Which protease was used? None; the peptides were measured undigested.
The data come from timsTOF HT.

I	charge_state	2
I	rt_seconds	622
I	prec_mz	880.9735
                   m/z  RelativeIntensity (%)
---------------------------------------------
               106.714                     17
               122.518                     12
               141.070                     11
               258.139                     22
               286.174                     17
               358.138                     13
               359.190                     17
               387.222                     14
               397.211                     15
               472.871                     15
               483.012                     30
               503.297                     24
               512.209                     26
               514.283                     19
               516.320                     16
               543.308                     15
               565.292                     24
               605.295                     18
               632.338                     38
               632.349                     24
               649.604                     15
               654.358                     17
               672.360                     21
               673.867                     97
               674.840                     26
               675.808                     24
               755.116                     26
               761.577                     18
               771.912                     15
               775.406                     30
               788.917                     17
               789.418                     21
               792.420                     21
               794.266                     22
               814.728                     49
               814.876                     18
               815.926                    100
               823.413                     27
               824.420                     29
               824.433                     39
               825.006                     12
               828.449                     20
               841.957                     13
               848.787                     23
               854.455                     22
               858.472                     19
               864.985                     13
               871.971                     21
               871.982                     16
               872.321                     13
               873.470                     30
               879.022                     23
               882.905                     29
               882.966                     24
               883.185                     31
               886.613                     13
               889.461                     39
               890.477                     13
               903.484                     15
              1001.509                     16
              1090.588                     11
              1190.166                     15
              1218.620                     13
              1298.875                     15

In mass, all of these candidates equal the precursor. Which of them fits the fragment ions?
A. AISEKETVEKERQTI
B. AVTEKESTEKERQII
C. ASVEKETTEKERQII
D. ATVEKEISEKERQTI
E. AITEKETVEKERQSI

AITEKETVEKERQSI, option E.

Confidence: 0.99
Identified fragments:
286.174 b3+
359.190 internal-TEK
397.211 b4-H2O+
503.297 y4+
543.308 b5+
632.338 y5+
654.358 b6-H2O+
672.360 b6+
673.867 y11++
771.912 b13++
788.917 y13++
789.418 y13++ 13C
854.455 b8-H2O+
871.971 prec-H2O++
889.461 y7+
1001.509 b9+
1218.620 y10+